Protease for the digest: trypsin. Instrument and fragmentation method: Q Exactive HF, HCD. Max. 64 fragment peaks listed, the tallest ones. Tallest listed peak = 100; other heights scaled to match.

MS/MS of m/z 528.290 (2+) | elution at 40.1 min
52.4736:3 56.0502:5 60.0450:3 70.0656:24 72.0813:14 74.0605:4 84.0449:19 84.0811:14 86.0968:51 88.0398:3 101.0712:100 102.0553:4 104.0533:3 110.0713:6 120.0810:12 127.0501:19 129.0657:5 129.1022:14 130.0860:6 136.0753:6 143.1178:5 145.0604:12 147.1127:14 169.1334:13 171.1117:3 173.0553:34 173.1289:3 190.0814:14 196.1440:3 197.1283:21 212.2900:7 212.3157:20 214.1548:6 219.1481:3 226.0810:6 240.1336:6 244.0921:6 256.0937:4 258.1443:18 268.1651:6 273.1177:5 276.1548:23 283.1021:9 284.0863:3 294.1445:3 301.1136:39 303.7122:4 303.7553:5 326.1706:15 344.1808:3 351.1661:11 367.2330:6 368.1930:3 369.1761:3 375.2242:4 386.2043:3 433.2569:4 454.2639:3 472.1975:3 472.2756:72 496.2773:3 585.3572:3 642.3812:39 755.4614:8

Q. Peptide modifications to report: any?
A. No modifications to list.

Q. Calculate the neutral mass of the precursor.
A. Neutral mass: 1054.565 Da; formula: (m/z − 1.00728) × 2.

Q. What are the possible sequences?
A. {"GDQIGLPVEK": "99%"}

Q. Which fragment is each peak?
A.
m/z 101.0712: Q immonium
m/z 472.2756: y4
m/z 86.0968: L/I immonium
m/z 642.3812: y6
m/z 301.1136: b3
m/z 173.0553: b2
m/z 70.0656: P immonium
m/z 276.1548: y2
m/z 197.1283: internal PV
m/z 84.0449: E-H2O immonium
m/z 258.1443: y2-H2O
m/z 326.1706: internal PVE
m/z 129.1022: y1-H2O
m/z 72.0813: V immonium
m/z 147.1127: y1
m/z 84.0811: K-NH3 immonium
m/z 169.1334: internal PV-CO
m/z 145.0604: a2
m/z 283.1021: b3-H2O
m/z 755.4614: y7
m/z 244.0921: internal DQ
m/z 130.0860: y1-NH3
m/z 367.2330: internal GLPV
m/z 268.1651: internal GLP
m/z 273.1177: a3
m/z 143.1178: internal IG-CO
m/z 102.0553: E immonium
m/z 433.2569: y8-H2O++
m/z 375.2242: y3
m/z 585.3572: y5
m/z 454.2639: y4-H2O
m/z 284.0863: b3-NH3
m/z 88.0398: D immonium
m/z 171.1117: internal IG

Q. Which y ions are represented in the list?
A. y1, y2, y3, y4, y5, y6 and y7.

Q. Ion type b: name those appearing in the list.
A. b2 and b3.